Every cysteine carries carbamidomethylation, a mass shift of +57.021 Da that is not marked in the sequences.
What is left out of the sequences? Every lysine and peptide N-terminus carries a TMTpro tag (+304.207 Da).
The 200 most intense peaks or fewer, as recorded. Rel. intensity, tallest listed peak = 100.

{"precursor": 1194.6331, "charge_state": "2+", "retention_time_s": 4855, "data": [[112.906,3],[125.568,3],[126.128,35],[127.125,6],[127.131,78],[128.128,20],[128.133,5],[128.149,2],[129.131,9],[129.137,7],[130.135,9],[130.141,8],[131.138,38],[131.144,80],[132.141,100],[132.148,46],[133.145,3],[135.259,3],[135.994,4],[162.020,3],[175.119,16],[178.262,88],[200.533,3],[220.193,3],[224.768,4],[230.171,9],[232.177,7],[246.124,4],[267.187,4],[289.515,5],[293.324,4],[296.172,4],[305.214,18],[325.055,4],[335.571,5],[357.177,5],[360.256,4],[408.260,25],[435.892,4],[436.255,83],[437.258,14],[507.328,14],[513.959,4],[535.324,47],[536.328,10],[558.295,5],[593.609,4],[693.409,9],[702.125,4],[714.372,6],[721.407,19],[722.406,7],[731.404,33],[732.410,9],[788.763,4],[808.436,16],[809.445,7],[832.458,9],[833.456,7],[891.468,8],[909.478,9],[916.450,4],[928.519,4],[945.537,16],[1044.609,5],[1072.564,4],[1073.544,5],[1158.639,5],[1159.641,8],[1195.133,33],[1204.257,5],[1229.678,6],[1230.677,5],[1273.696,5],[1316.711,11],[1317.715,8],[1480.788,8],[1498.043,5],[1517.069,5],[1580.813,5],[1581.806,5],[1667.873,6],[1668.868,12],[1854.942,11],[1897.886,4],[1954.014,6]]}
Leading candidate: MVWSTYSANVLTPSATVTR (confidence 99%)
Share of listed intensity explained: 76%
Bonds covered: 13 of 18
Taxon: Mus musculus
Observed mass: 2387.252 Da
Peak annotations:
175.119  y1
731.404  y7
832.458  y8
945.537  y9
1044.609  y10
1158.639  y11
1229.678  y12
1316.711  y13
1580.813  y15
1667.873  y16
436.255  b1
535.324  b2
721.407  b3
808.436  b4
909.478  b5
1072.564  b6
714.372  y7-NH3
928.519  y9-NH3
891.468  b5-H2O
408.260  a1
507.328  a2
693.409  a3
357.177  int(TPSA)
305.214  cleaved tag
126.128  tag reporter
127.125  tag reporter
127.131  tag reporter
128.128  tag reporter
128.133  tag reporter
129.131  tag reporter
129.137  tag reporter
130.135  tag reporter
130.141  tag reporter
131.138  tag reporter
131.144  tag reporter
132.141  tag reporter
132.148  tag reporter
133.145  tag reporter
437.258  b1 13C
536.328  b2 13C
722.406  b3 13C
732.410  y7 13C
809.445  b4 13C
833.456  y8 13C
1159.641  y11 13C
1230.677  y12 13C
1317.715  y13 13C
1581.806  y15 13C
1668.868  y16 13C

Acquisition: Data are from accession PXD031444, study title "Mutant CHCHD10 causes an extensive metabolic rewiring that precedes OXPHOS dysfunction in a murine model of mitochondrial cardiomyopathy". Biological source: Mus musculus. Experimental condition: material: heart. Proteins were proteolysed with trypsin. Peptides were fragmented with HCD and the spectra were recorded on Orbitrap Fusion Lumos.